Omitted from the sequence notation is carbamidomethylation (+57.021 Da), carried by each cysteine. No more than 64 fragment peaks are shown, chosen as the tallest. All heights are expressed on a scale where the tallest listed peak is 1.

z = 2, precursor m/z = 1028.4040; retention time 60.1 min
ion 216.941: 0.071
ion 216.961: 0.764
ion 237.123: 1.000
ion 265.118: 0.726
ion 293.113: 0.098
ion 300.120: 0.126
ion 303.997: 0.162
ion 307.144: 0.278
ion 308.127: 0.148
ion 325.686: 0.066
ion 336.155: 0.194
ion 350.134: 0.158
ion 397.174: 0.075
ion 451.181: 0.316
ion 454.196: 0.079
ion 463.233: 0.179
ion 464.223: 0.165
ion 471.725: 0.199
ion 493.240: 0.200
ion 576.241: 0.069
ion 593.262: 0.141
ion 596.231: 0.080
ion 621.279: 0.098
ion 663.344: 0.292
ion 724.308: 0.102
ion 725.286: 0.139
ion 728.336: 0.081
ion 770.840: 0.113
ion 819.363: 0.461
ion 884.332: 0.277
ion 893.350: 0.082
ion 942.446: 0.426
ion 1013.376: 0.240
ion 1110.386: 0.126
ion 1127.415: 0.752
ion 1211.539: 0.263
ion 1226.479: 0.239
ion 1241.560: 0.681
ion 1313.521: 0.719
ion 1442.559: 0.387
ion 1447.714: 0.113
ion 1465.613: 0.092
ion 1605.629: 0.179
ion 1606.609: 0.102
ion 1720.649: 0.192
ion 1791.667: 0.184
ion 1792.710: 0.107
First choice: none found

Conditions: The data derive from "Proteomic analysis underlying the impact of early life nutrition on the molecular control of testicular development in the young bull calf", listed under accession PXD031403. Source organism: Bos taurus. Experimental condition: material: testes parenchyma. Protein cleavage by trypsin. MS2 spectra: HCD, acquired on Q Exactive.